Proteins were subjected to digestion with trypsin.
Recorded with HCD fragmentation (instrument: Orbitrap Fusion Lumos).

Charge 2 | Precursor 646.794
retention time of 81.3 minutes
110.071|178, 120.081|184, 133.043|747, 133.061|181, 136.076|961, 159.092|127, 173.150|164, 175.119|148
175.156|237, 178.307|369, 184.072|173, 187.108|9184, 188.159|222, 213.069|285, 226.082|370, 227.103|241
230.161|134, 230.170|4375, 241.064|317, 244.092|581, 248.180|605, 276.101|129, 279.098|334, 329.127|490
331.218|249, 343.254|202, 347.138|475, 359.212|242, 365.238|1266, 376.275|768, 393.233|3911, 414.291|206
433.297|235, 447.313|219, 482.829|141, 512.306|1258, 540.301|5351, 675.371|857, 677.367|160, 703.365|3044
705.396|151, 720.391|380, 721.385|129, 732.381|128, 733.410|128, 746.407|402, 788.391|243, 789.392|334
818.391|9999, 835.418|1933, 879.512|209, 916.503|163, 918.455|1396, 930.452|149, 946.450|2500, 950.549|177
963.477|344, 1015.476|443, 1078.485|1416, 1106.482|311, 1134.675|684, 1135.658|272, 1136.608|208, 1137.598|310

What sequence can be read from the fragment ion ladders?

Precursor neutral mass is 1291.573 Da (m/z 646.794, charge state 2+).

Starting from a proton (1.007), the b series reads from the N-terminus:
b1 393.233: +392.226 = Y with the terminal +229.16
b2 540.301: +147.068 = F
b3 703.365: +163.064 = Y
b4 818.391: +115.026 = D
b5 946.450: +128.059 = Q
b6 1106.482: +160.032 = C(+57.02)
Between the last b ion and the whole peptide (MH+ - H2O): 168.09 = a gap that may be A + P (this step gives no order)

Partial sequence: [TMT6plex]-YFYDQC[Carbamidomethyl]<168.09>.

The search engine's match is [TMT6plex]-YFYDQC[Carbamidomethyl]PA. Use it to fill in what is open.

PA accounts for the 168.09 gap (calc. 168.090).
Whole peptide: calculated 1291.575 Da, measured 1291.573.

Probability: 0.98
Identified fragments: 120.081 F immonium; 133.043 C(cam) immonium; 136.076 Y immonium; 187.108 y2; 230.170 cleaved tag; 244.092 int(DQ); 279.098 int(YD); 329.127 y3-H2O; 347.138 y3; 365.238 a1; 393.233 b1; 512.306 a2; 540.301 b2; 675.371 a3; 703.365 b3; 818.391 b4; 918.455 a5; 946.450 b5; 1078.485 a6; 1106.482 b6